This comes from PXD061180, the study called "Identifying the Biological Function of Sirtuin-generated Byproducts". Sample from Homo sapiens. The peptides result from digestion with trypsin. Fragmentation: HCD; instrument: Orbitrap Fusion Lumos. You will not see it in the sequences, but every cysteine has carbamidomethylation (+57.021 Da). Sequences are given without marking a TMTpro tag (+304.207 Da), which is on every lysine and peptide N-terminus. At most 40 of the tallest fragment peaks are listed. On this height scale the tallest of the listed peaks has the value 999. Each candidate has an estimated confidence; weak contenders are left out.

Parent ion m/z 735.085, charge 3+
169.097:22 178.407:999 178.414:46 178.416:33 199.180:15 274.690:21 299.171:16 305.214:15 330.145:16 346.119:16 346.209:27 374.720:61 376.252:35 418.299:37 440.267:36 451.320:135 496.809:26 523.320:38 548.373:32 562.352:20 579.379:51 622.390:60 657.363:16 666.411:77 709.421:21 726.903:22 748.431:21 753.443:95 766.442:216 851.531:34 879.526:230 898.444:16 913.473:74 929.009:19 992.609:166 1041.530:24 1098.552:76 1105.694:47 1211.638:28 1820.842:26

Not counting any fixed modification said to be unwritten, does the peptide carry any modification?
No.

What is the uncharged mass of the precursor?
First m/z − 1.00728, then × 3: 2202.233 Da.

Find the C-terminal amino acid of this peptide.
Lysine, i.e. K.

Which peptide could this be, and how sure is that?
  AFVSGLLIGQCSSQK	0.99

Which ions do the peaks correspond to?
IGQ internal at 299.171 | intact tag at 305.214 | GQC internal at 346.119 | b1 at 376.252 | y1 at 451.320 | b2 at 523.320 | y2-NH3 at 562.352 | y2 at 579.379 | b3 at 622.390 | y3 at 666.411 | b4 at 709.421 | b5-H2O at 748.431 | y4 at 753.443 | b5 at 766.442 | a6 at 851.531 | b6 at 879.526 | y5 at 913.473 | b7 at 992.609 | y6 at 1041.530 | y7 at 1098.552 | b8 at 1105.694 | y8 at 1211.638

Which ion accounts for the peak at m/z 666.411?
Peak at m/z 666.411, assigned y3: the last 3 residues (SQK), charge 1+.

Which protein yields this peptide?
Protein odr-4 homolog (ODR4, Q5SWX8), residues 24 to 38.

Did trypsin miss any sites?
Zero missed sites.

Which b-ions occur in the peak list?
b1, b2, b3, b4, b5, b6, b7 and b8.